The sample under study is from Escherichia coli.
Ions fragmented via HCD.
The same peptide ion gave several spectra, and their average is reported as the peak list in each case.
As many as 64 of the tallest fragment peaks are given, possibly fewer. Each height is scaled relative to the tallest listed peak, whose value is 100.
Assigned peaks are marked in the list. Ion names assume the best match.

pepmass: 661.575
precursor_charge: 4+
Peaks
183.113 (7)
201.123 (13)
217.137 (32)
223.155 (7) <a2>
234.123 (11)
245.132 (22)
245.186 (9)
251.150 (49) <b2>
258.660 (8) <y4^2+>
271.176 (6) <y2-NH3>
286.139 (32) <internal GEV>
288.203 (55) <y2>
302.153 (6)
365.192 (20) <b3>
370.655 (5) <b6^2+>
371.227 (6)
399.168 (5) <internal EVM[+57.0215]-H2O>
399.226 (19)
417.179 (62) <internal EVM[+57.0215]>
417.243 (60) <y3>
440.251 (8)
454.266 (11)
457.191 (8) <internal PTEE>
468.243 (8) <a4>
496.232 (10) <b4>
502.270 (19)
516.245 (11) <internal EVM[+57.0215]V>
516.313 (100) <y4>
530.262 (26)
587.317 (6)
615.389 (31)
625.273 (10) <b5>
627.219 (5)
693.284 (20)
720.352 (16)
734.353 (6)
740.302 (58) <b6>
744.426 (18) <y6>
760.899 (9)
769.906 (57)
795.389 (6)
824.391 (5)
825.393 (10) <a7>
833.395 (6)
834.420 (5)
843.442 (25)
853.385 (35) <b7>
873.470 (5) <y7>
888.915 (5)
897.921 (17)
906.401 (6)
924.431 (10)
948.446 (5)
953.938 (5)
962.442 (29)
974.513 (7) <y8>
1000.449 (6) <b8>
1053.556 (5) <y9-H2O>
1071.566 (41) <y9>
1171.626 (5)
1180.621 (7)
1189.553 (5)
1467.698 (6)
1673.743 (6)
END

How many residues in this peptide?
Number of residues: 22.

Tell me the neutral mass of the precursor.
Evaluating 4 × (m/z − 1.00728) gives 2642.271 Da.

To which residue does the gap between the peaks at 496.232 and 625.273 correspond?
Delta = 129.041; match: glutamate (E) (residue mass 129.043).

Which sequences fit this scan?
LHNMEDLFGEVM[+57.0215]VPTEEVVEIR [high, 85%] or LHNMEDLFGE[+57.0215]VMVPTEEVVEIR [very low, 15%]

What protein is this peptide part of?
Transcription termination/antitermination protein NusG (nusG, P0AFG0), residues 32 to 53.